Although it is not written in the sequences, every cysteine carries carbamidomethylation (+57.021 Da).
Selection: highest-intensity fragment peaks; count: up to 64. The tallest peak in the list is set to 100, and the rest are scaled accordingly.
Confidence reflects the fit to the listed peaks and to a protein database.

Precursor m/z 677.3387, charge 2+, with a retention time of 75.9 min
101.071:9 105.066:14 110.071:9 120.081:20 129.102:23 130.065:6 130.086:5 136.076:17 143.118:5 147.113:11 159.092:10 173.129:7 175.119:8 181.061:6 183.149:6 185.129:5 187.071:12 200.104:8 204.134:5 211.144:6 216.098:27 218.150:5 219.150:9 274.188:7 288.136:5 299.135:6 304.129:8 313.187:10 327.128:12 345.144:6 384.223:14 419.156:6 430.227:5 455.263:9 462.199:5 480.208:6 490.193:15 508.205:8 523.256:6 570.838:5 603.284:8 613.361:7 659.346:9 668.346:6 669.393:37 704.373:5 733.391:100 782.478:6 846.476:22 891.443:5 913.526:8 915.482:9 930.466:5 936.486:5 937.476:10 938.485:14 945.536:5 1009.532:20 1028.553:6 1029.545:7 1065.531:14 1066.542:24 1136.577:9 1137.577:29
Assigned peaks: 147.113 y(1) +K; 523.256 y(5); 733.391 y(7) +PL; 846.476 y(8) +I; 1009.532 y(9) +Y; 187.071 b(2) +AD; 345.144 b(4) +GT; 508.205 b(5) +Y; 129.102 y(1)-H2O; 130.086 y(1)-NH3; 669.393 y(7)-CH4SO; 782.478 y(8)-CH4SO; 945.536 y(9)-CH4SO; 327.128 b(4)-H2O; 490.193 b(5)-H2O; 603.284 b(6)-H2O; 216.098 a(3); 480.208 a(5); 136.076 imm(Y)
Proposed peptide: ADGTYIPLAM[Oxidation]GTK, secure
Modified residues: oxidation on M10
Intensity explained: 47%
Backbone bonds with an ion: 6 of 12
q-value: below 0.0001

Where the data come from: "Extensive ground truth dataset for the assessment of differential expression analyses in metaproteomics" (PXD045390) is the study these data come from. The digesting enzyme was trypsin. Fragmentation: HCD; instrument: Orbitrap Exploris 480.